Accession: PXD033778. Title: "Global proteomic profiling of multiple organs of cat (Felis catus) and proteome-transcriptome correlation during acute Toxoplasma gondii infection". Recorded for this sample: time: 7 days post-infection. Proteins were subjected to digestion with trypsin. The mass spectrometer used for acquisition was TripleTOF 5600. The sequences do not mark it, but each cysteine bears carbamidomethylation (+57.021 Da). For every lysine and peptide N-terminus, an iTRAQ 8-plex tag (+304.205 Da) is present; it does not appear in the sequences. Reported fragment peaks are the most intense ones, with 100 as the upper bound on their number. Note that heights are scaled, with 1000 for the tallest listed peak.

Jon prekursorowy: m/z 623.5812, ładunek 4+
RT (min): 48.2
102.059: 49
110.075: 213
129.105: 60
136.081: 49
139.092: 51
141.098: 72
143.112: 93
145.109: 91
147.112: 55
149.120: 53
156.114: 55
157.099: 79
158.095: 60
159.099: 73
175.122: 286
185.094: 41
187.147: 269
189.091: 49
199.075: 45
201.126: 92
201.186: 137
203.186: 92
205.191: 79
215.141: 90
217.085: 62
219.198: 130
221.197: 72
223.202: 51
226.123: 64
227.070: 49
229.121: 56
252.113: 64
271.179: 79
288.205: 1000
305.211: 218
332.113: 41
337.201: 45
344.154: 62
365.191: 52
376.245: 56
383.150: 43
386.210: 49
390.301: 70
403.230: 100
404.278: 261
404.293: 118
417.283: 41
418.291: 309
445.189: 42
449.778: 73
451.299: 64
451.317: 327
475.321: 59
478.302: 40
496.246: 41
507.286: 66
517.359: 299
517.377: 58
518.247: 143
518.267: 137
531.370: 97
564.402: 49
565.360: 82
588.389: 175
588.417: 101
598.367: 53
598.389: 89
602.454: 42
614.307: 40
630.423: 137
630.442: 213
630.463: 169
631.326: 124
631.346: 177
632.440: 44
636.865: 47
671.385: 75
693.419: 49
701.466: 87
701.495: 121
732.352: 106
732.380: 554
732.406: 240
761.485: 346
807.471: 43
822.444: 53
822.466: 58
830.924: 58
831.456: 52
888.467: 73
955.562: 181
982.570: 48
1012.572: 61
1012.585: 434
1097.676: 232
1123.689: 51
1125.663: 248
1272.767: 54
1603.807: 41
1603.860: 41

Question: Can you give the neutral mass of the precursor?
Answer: Applying (m/z − 1.00728) × 4 yields 2490.296 Da.

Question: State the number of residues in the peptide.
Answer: It has 20 residues.

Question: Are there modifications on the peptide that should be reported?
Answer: No, none to report.

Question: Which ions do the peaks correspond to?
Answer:
mz,ion
158.095,y1-NH3
175.122,y1
271.179,y2-NH3
288.205,y2
305.211,whole tag
365.191,int. HGGL
383.150,int. MHGG
386.210,y3-NH3
403.230,y3
404.278,b1
445.189,int. TLDD
449.778,b5++
517.359,b2
518.247,y4
602.454,a3
614.307,y5-NH3
630.442,b3
631.346,y5
636.865,b9++
671.385,b10-H2O++
732.380,y6
761.485,b4
830.924,b13++
831.456,y7
888.467,y8
955.562,b6
1012.585,b7
1097.676,a8
1125.663,b8
1272.767,b9
1603.860,b12

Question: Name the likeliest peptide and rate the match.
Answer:
- VLIMHGGLFSEDGVTLDDIR - 99%

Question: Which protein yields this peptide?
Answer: Serine/threonine-protein phosphatase (PPP5C, A0ABI8A694), residues 422 to 441.

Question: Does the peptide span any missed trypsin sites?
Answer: Zero missed sites.

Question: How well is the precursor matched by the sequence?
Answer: The theoretical value, m/z 623.5847, yields a relative error of -5.5 ppm.